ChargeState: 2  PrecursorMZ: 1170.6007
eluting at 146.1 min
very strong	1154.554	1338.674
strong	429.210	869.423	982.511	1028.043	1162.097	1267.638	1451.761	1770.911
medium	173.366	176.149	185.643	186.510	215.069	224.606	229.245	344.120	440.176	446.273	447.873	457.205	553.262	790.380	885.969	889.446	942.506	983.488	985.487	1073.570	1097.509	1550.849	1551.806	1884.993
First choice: NGDGIIGYVLAIGDIGHNDSIAR, confident
Molecular formula: C101H162N30O34; Error: -0.1 ppm; Intensity explained: 79%; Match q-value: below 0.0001; Neutral mass: 2339.187 Da
Annotation:
- 1154.554: y11
- 1338.674: y13
- 1451.761: y14
- 1267.638: y12
- 982.511: y9
- 1162.097: precursor-17^2
- 1770.911: y17
- 429.210: a5
- 869.423: y8
- 440.176: b5-17
- 1550.849: y15
- 1073.570: b11
- 885.969: y17^2
- 942.506: y18^2
- 457.205: b5
- 553.262: b6-17
- 889.446: b9
- 446.273: y4
- 985.487: b10-17
- 790.380: b8
- 344.120: b4

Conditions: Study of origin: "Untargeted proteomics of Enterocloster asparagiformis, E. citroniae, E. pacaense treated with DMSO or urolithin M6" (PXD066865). Experimental condition: material: cell lysate; treatment: vehicle (DMSO); time: 4 h. Cleaved with trypsin. These spectra were measured on Orbitrap Fusion.